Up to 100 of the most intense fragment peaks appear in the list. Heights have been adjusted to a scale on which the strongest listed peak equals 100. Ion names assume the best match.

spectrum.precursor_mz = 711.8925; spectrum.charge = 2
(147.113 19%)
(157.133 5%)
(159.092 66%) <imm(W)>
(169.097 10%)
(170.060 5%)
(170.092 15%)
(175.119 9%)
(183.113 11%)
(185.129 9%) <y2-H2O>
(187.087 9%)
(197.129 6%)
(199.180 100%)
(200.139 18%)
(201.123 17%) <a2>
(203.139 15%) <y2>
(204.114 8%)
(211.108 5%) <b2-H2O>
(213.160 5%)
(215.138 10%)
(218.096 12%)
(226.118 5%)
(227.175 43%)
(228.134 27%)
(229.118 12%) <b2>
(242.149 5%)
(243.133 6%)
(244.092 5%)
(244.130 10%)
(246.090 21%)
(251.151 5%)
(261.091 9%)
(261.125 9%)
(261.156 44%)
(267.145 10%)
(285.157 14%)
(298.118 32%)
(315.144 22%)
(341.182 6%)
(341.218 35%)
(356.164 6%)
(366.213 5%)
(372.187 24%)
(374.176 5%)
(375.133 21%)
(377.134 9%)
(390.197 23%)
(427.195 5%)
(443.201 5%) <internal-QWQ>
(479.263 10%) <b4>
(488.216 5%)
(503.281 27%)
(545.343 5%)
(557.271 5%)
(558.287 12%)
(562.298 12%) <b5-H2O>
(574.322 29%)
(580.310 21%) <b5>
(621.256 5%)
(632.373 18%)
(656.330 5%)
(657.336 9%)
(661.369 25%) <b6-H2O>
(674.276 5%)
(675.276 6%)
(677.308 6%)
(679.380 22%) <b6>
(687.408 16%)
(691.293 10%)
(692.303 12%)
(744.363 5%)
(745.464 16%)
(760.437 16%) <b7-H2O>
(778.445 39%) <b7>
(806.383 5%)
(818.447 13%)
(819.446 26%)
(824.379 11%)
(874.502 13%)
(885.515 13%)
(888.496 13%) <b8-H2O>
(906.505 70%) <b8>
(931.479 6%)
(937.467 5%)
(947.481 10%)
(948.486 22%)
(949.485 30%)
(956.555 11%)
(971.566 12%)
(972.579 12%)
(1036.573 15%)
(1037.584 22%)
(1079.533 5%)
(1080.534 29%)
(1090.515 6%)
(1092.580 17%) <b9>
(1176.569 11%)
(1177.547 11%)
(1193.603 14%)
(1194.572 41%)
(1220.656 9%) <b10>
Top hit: EVLHTVVQWQLA (high)
PTMs: none
Chemical formula: C66H103N17O18
Calculated mass: 1421.7667 Da
Mass error: +2.6 ppm
Explained intensity: 24%
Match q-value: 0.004
Protein: Large ribosomal subunit protein uL4 (rplD, P61061)
Neutral mass: 1421.770 Da
Cleavage: one end was not made by the enzyme

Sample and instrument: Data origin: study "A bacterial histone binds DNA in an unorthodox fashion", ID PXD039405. Sample conditions: organism: Bdellovibrio bacteriovorus; material: cells; extract: whole cell extract; method: Q Exactive, HCD, 120 min gradient. The protease used was trypsin. Dissociation method: HCD.